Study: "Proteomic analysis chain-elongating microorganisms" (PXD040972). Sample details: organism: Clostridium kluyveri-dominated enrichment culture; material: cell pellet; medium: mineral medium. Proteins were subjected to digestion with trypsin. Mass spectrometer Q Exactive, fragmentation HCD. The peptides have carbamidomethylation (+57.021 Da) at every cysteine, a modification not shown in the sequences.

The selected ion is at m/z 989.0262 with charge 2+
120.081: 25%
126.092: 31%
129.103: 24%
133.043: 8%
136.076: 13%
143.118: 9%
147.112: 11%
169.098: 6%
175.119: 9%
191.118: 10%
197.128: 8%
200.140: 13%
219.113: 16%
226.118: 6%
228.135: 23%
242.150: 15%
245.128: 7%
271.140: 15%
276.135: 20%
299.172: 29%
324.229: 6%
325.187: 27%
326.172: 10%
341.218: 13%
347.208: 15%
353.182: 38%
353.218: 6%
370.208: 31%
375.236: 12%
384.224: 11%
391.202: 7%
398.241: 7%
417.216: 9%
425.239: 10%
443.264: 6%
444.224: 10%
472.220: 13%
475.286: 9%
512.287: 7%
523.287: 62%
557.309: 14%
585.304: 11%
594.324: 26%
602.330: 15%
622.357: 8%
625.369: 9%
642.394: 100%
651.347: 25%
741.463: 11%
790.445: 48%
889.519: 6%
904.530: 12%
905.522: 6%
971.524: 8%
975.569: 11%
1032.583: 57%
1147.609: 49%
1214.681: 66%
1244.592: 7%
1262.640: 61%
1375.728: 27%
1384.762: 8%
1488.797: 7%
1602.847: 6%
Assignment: AFGVNLIDN(+0.98)GAYVPGILSR (99%)
PTMs: deamidation on N9
Formula: C90H141N23O27
Theoretical neutral mass: 1976.0367 Da
Precursor mass error: +0.6 ppm
Backbone bonds with an ion: 13 of 18
Residues the ladder does not order: A1-F2, V4-N5, P14-I16, L17-S18
Explained peaks:
y1 175.119
y3 375.236
y6 642.394
y7 741.463
y8 904.530
y9 975.569
y10 1032.583
y11 1147.609
y12 1262.640
y13 1375.728
y14 1488.797
b2 219.113
b3 276.135
b6 602.330
y2-NH3 245.128
y6-NH3 625.369
b5-NH3 472.220
b6-NH3 585.304
a2 191.118
int(VP) 197.128
int(NL-CO) 200.140
int(NL) 228.135
int(GVN) 271.140
int(NLI) 341.218
int(GVNL) 384.224
int(YVPG) 417.216
imm(F) 120.081
imm(Y) 136.076